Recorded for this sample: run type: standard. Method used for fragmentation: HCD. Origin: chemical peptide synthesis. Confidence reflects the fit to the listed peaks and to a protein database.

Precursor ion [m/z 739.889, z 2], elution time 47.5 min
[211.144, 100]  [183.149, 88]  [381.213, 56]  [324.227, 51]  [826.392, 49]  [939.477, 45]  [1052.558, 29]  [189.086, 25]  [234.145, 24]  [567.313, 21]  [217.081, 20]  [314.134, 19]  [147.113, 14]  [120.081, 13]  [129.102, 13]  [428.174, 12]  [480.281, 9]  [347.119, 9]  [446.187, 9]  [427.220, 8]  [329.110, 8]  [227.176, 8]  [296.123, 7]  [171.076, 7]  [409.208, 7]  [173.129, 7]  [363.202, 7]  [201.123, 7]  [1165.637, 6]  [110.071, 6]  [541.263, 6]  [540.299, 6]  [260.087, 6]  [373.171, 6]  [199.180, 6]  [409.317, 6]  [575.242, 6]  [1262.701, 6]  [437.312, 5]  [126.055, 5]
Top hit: SEPLLLSGDSVFSK (prob. 0.99)
Modified residues: none; Monoisotopic mass: 1477.7664 Da; Matched intensity: 91%; Observed mass: 1477.763 Da; Order not shown by the fragments: S1-E2, S7-D9
Annotation:
mz,ion
211.144,internal PL
183.149,internal PL-CO
381.213,y3
324.227,internal PLL
826.392,y8
939.477,y9
1052.558,y10
189.086,a2
234.145,y2
567.313,y5
217.081,b2
314.134,b3
147.113,y1
120.081,imm F
129.102,y1-H2O
480.281,y4
347.119,internal SGDS
427.220,b4
227.176,internal LL
296.123,b3-H2O
409.208,b4-H2O
173.129,internal LS-CO
363.202,y3-H2O
201.123,internal LS
1165.637,y11
540.299,b5
260.087,internal SGD
373.171,internal LSGD
199.180,internal LL-CO
1262.701,y12
437.312,internal PLLL